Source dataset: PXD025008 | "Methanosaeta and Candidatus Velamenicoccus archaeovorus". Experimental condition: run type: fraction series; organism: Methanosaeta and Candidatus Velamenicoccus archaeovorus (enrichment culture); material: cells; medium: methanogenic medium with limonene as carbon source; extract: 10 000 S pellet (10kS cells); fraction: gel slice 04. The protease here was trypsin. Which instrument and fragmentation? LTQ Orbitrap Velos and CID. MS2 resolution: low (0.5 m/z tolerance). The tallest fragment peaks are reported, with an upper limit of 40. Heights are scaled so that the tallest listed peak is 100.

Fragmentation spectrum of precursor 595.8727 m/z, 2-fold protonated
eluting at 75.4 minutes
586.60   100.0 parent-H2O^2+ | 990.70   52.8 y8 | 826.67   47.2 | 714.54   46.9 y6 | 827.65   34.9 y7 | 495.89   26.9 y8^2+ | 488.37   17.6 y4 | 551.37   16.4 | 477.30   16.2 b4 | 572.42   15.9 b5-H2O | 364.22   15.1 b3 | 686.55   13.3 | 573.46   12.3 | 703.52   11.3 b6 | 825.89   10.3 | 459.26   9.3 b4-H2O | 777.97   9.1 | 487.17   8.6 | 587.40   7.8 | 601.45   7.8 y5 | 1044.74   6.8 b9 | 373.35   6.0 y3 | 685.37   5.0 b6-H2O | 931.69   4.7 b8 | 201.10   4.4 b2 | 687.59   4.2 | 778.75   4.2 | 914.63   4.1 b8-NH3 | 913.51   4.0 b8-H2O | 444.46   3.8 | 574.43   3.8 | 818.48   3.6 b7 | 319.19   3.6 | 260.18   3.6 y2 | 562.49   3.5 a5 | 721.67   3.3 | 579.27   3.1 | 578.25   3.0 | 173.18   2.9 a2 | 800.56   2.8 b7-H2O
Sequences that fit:
1. SLYLLIDILK	confident, 99%
Modifications: none; Formula: C58H99N11O15; Monoisotopic mass: 1189.7322 Da; Precursor error: -1.1 ppm; Explained intensity: 72%; Cleavages seen: 8 of 9